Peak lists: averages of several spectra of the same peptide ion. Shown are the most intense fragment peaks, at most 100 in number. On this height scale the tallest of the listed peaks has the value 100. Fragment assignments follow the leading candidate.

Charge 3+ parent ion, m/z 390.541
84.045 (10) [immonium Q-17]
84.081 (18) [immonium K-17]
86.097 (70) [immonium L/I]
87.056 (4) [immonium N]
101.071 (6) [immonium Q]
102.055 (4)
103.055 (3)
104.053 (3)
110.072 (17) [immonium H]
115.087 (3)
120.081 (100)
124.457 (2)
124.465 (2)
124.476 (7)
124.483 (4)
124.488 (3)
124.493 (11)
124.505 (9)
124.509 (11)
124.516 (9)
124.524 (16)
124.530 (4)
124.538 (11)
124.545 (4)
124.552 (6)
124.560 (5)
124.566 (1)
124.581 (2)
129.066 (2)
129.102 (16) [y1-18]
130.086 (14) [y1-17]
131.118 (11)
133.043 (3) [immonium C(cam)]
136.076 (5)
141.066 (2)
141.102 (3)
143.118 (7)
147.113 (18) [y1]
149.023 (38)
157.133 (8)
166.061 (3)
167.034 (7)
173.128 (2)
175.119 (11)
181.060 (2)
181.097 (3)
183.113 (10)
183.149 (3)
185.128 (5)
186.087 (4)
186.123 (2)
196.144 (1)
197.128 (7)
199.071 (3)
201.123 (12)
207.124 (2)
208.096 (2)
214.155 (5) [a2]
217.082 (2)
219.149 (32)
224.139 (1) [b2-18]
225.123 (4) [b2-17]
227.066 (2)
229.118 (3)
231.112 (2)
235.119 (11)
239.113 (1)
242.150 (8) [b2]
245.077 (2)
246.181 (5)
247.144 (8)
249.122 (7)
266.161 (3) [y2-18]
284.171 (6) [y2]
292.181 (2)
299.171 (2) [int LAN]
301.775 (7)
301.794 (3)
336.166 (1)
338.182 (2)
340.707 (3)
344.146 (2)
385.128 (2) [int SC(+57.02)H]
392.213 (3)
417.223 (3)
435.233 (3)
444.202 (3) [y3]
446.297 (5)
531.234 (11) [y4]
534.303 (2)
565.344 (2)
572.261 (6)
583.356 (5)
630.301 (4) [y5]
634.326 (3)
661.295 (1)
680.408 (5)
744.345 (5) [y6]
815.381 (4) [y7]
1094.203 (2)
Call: LQLANVSC(+57.02)HK - almost certain, 99%
Mods: carbamidomethylation on C8; Elemental formula: C49H84N16O15S; Explained intensity: 32%; Protein: Putative NAD(P)-binding protein YbjT (ybjT, P75822); Protein positions: 42-51; Order taken from the database: L1-Q2

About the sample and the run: The sample originates from Escherichia coli. Method used for fragmentation: HCD.